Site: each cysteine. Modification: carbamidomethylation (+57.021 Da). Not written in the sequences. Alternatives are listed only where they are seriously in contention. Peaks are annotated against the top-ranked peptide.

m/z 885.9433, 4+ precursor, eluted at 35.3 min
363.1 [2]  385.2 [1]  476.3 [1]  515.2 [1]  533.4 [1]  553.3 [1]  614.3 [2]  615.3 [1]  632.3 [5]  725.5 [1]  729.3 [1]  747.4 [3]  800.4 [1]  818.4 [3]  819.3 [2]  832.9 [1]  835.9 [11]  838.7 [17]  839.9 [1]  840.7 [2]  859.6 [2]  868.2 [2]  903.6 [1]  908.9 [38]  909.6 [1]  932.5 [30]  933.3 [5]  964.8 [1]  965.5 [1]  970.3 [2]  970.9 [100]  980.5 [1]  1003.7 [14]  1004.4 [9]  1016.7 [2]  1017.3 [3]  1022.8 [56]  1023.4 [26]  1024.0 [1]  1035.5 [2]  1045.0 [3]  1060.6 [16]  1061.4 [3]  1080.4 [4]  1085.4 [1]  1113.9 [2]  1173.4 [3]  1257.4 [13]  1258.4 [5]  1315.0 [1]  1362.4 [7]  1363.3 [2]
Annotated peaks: 1045.0 y(19)²⁺; 1080.4 y(20)²⁺; 1173.4 y(21)²⁺; 1257.4 y(23)²⁺; 838.7 y(23)³⁺; 1362.4 y(25)²⁺; 908.9 y(25)³⁺; 932.5 y(26)³⁺; 970.9 y(27)³⁺; 1003.7 y(28)³⁺; 1022.8 y(29)³⁺; 1060.6 y(30)³⁺; 632.3 b(6); 747.4 b(7); 818.4 b(8); 835.9 b(16)²⁺
Shortlist: {"SDCLGVDAPLPAWAESSTSHYVQTKDPVVAALR": "99%"}
Elemental formula: C155H242N42O51S
Calculated monoisotopic mass: 3539.7355 Da
Precursor error: +2.4 ppm
Matched intensity: 77%
Backbone bonds with an ion: 11 of 32
Observed mass: 3539.744 Da
Order not fixed by the main ion series: S1-C3, P9-L10, P11-A12, E15-S16, S17-R33

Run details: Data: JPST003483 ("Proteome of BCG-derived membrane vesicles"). The sample originates from Mycobacterium tuberculosis variant bovis BCG. The proteomes of membrane vesicles (extracellular vesicles) from Mycobacterium bovis BCG were compared between two culture conditions: static culture in Sauton's medium, used for vaccine production, and planktonic culture in Mueller-Hinton II broth. Two samples came from each condition. Sample details: strain: BCG; material: membrane vesicles; extract: SDS-PAGE in-gel tryptic digest. Digestion enzyme: trypsin. MS instrument: LTQ Orbitrap Velos Pro. The fragment scans are low resolution (about ±0.5 m/z).